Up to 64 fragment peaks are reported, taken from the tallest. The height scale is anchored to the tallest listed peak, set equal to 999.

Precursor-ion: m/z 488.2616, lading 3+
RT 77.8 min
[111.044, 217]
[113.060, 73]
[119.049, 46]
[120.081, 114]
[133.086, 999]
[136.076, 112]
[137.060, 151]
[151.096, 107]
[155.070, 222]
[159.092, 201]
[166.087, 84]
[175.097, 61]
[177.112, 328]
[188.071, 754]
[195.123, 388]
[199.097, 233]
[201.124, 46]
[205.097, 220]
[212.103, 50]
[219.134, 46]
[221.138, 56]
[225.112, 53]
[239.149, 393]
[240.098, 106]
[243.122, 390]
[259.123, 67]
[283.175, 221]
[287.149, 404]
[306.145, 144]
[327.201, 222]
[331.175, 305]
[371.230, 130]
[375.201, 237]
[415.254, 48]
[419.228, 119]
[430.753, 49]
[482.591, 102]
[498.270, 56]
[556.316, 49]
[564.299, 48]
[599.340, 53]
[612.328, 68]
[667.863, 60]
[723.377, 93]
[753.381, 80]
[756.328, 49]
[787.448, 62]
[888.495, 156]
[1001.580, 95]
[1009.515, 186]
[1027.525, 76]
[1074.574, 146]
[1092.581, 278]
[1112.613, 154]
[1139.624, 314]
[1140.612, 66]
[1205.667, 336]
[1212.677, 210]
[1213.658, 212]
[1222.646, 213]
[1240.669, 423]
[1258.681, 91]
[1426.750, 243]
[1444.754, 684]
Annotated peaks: y(1) 205.097; y(2) 306.145; y(3) 419.228; y(7)++ 498.270; y(8) 1092.581; y(9) 1205.667; y(10)++ 667.863; b(6) 753.381; b(10) 1258.681; y(8)-H2O 1074.574; b(2)-H2O 240.098; b(8)-NH3 1027.525; b(9)-H2O 1139.624; b(9)-NH3 1140.612; b(10)-H2O 1240.669; precursor-NH3+++ 482.591; internal-PREKYL 787.448; imm Y 136.076; imm W 159.092
Rank 1: QELPREKYLTW, confident, 99%
Modifications: none | Molecular formula: C68H103N17O19 | Precursor mass error: +0.9 ppm | Bond coverage: 8 of 10 | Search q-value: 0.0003 | Stretches of unproven order: R5-E6, K7-Y8

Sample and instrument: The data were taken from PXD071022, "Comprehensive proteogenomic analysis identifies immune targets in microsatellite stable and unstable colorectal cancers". The sample comes from Homo sapiens. Conditions of this sample: material: primary tumor tissue (sigmoid colon); clinical group: colon adenocarcinoma; extract: HLA class I peptides (W6/32 immunoprecipitation). Protease digestion: not performed. The mass spectrometer was Orbitrap Ascend.